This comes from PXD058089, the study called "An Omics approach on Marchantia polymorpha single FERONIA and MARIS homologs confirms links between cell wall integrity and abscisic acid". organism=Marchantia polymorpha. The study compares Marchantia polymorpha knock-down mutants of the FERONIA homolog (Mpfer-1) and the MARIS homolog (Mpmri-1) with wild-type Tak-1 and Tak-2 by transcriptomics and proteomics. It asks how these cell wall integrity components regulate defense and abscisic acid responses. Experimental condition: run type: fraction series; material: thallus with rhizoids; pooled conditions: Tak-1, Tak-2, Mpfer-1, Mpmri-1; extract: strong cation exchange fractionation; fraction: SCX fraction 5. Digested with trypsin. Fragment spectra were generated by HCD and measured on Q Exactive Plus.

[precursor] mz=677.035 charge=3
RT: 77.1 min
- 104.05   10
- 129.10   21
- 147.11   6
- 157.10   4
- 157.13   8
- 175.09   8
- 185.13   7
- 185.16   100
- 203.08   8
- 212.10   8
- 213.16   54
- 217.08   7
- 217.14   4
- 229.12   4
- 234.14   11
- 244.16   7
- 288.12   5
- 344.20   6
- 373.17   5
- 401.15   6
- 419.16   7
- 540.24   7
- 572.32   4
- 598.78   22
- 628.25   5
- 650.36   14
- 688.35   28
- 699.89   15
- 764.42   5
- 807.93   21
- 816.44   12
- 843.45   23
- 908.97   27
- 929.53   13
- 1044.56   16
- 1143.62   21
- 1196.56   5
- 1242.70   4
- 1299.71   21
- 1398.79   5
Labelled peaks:
104.05 → immonium M
129.10 → y1-H2O
147.11 → y1
157.10 → int VG
175.09 → int MA-CO
185.16 → a2
203.08 → int MA
213.16 → b2
217.08 → int SE
229.12 → int EV
234.14 → y2
288.12 → int ASE
344.20 → b3
373.17 → int SEVG
419.16 → int MASE
572.32 → y10 2+
650.36 → y12 2+
688.35 → y6
699.89 → y13 2+
764.42 → y14 2+
807.93 → y15 2+
816.44 → y7
843.45 → y16 2+
908.97 → y17 2+
929.53 → y8
1044.56 → y9
1143.62 → y10
1242.70 → y11
1299.71 → y12
1398.79 → y13
Potential peptides:
#1 VIMASEVGVVDIKPEEVSK - firm
Chemical formula: C89H153N21O30S; Calculated mass: 2028.0813 Da; Backbone bonds with an ion: 14 of 18; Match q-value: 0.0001; Observed mass: 2028.083 Da